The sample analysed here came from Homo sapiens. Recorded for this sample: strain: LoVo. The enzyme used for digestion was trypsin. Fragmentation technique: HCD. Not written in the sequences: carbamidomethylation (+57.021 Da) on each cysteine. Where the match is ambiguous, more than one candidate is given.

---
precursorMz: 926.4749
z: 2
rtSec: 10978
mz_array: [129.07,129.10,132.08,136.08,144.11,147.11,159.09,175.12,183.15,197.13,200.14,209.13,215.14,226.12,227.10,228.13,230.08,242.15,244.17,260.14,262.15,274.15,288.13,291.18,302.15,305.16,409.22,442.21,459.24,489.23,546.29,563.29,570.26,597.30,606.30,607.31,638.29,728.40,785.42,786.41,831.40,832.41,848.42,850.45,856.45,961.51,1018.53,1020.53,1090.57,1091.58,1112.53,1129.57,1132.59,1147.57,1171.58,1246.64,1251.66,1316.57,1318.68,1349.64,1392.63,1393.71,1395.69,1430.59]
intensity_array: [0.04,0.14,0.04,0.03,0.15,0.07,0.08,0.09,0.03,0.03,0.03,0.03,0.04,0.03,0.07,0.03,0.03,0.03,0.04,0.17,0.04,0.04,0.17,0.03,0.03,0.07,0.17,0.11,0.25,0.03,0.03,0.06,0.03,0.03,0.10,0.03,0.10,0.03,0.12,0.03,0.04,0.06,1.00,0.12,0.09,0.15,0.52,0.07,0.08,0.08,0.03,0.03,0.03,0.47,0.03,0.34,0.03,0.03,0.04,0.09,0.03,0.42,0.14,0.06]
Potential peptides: {"(+43.01)-TWKFVEGLPINDFSR": "90%", "TWK(+43.01)FVEGLPINDFSR": "10%"}
Modifications: carbamylation on the N-terminus | Chemical formula: C86H126N22O24 | Theoretical neutral mass: 1850.9315 Da | Precursor neutral mass: 1850.935 Da | Residues whose order the peaks leave open: T1-K3, P9-I10, N11-D12
Peak assignments for the leading candidate: 159.09 [imm(W)]; 175.12 [y1]; 200.14 [int(IN-CO)]; 228.13 [int(IN)]; 230.08 [int(ND)]; 262.15 [y2]; 409.22 [y3]; 442.21 [b3-NH3]; 459.24 [b3]; 606.30 [b4]; 638.29 [y5]; 831.40 [y7-NH3]; 848.42 [y7]; 961.51 [y8]; 1018.53 [y9]; 1129.57 [y10-H2O]; 1147.57 [y10]; 1246.64 [y11]; 1393.71 [y12]